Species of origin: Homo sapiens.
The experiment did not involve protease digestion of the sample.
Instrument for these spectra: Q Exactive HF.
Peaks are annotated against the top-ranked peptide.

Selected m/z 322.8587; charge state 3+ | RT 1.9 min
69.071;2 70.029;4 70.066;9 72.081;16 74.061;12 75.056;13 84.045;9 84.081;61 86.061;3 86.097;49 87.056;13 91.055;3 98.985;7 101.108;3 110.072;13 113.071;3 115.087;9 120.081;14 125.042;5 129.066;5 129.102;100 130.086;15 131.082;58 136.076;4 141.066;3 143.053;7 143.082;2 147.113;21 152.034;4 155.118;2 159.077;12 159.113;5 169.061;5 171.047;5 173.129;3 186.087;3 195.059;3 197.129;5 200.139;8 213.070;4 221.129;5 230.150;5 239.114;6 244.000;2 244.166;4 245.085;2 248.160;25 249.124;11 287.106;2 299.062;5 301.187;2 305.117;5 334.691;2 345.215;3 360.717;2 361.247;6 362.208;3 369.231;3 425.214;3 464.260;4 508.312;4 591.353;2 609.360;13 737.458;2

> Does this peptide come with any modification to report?
Negative.

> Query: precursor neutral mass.
965.554 Da, which is the difference m/z − 1.00728 multiplied by 3.

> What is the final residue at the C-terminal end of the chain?
K (lysine).

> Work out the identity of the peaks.
* 74.061 = y(1)²⁺
* 84.081 = imm. K-NH3
* 86.097 = imm. L/I
* 101.108 = imm. K
* 120.081 = imm. F
* 129.102 = y(1)-H2O
* 130.086 = y(1)-NH3
* 131.082 = a(2)
* 141.066 = b(2)-H2O
* 147.113 = y(1)
* 159.077 = b(2)
* 221.129 = b(5)-H2O²⁺
* 230.150 = y(2)-H2O
* 248.160 = y(2)
* 301.187 = int. AKT
* 360.717 = y(6)-NH3²⁺
* 361.247 = y(3)
* 362.208 = int. TFI
* 369.231 = y(6)²⁺
* 508.312 = y(4)
* 591.353 = y(5)-H2O
* 609.360 = y(5)
* 737.458 = y(6)

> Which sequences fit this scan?
1. SAAKTFITK (99%)

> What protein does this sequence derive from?
PH-interacting protein (PHIP, Q8WWQ0), residues 1525 to 1533.

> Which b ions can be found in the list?
b2.